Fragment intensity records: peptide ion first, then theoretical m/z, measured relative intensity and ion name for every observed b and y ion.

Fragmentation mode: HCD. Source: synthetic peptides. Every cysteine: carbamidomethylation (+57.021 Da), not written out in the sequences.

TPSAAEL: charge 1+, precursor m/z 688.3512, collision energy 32
132.102	70	y1
199.108	679	b2
261.145	80	y2
286.140	440	b3
332.182	90	y3
357.177	999	b4
428.214	949	b5
557.257	659	b6
587.304	320	y6

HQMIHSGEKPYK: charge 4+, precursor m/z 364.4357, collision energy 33
147.113	729	y1
204.118	519	y3(2+)
222.127	40	y5(3+)
241.134	30	y6(3+)
266.125	959	b2
268.166	20	y4(2+)
310.176	999	y2
324.158	450	b5(2+)
361.198	60	y6(2+)
367.674	220	b6(2+)
382.522	20	b10(3+)
396.185	210	b7(2+)
397.165	749	b3
404.714	90	y7(2+)
407.229	809	y3
436.877	20	b11(3+)
460.706	140	b8(2+)
473.243	90	y8(2+)
510.249	809	b4
524.753	20	b9(2+)
535.324	80	y4
647.308	60	b5
721.388	80	y6
791.362	20	b7
808.420	80	y7

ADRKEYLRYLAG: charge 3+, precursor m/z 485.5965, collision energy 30
147.076	280	y2
187.071	10	b2
236.137	20	b4(2+)
300.659	120	b5(2+)
343.172	20	b3
382.190	60	b6(2+)
423.224	30	y4
428.240	260	y7(2+)
438.732	30	b7(2+)
471.267	80	b4
516.783	200	b8(2+)
579.325	120	y5
598.315	360	b9(2+)
600.310	60	b5
634.859	40	y10(2+)
654.857	999	b10(2+)
690.375	320	b11(2+)
692.409	170	y6
763.373	20	b6
855.472	90	y7
984.515	10	y8

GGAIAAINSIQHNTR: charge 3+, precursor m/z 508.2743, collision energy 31
115.050	40	b2
175.119	190	y1
186.087	310	b3
276.167	50	y2
299.171	130	b4
328.167	40	y5(2+)
370.208	70	b5
384.709	20	y6(2+)
390.210	100	y3
428.225	100	y7(2+)
441.246	30	b6
485.247	390	y8(2+)
527.268	260	y4
541.789	390	y9(2+)
554.330	40	b7
577.307	549	y10(2+)
612.826	999	y11(2+)
655.327	340	y5
669.368	130	y12(2+)
704.886	20	y13(2+)
755.405	10	b9
768.411	110	y6
855.443	150	y7
969.486	240	y8
1082.570	20	y9

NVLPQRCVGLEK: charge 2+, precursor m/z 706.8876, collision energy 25
147.113	200	y1
214.119	719	b2
276.155	200	y2
327.203	330	b3
389.239	50	y3
446.261	190	y4
512.771	60	b9(2+)
543.790	589	y9(2+)
545.329	40	y5
569.313	60	b10(2+)
600.332	569	y10(2+)
633.835	60	b11(2+)
649.866	50	y11(2+)
705.360	30	y6
708.415	20	b6
861.461	30	y7
868.446	30	b7
967.514	160	b8
989.520	20	y8
1024.536	90	b9
1086.572	999	y9
1137.620	280	b10
1199.656	170	y10
1266.662	270	b11

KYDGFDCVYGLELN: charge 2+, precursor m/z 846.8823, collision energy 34
133.061	999	y1
246.145	709	y2
292.166	40	b2
375.187	60	y3
407.193	100	b3
443.674	30	b7(2+)
464.214	40	b4
493.208	30	b8(2+)
574.740	10	b9(2+)
603.250	90	b10(2+)
611.282	100	b5
659.792	10	b11(2+)
726.309	160	b6
886.340	160	b7
985.408	350	b8
1148.472	170	b9
1205.493	370	b10
1318.577	110	b11
1447.620	50	b12

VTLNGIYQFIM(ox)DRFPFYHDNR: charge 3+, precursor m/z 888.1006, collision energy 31
175.119	160	y1
201.123	310	b2
289.162	999	y2
404.189	40	y3
485.272	50	b5
541.248	100	y4
626.305	200	y9(2+)
683.818	40	y10(2+)
704.311	60	y5
757.336	70	y11(2+)
813.878	100	y12(2+)
851.379	50	y6
887.412	170	y13(2+)
948.432	130	y7
951.441	150	y14(2+)
1032.973	460	y15(2+)
1089.515	90	y16(2+)
1095.501	60	y8
1118.026	160	y17(2+)
1175.047	200	y18(2+)
1231.589	80	y19(2+)
1251.602	110	y9

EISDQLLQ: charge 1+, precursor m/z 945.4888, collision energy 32
147.076	400	y1
243.134	410	b2
260.160	360	y2
330.166	80	b3
373.245	70	y3
445.193	200	b4
573.251	999	b5
686.336	799	b6
799.420	110	b7

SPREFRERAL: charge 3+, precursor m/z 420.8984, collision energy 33
132.102	110	y1
185.092	40	b2
203.139	30	y2
322.696	10	y5(2+)
341.193	160	b3
359.240	70	y3
387.206	70	b6(2+)
396.230	999	y6(2+)
460.751	130	y7(2+)
470.236	470	b4
488.283	180	y4
529.778	20	b8(2+)
565.297	30	b9(2+)
587.328	20	y9(2+)
617.304	30	b5

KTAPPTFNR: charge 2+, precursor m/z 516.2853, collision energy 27
175.119	30	y1
230.150	150	b2
301.187	200	b3
317.669	20	y5(2+)
366.195	609	y6(2+)
398.240	20	b4
401.714	60	y7(2+)
436.230	20	y3
537.278	10	y4
634.331	260	y5
731.383	999	y6
802.421	689	y7
903.468	689	y8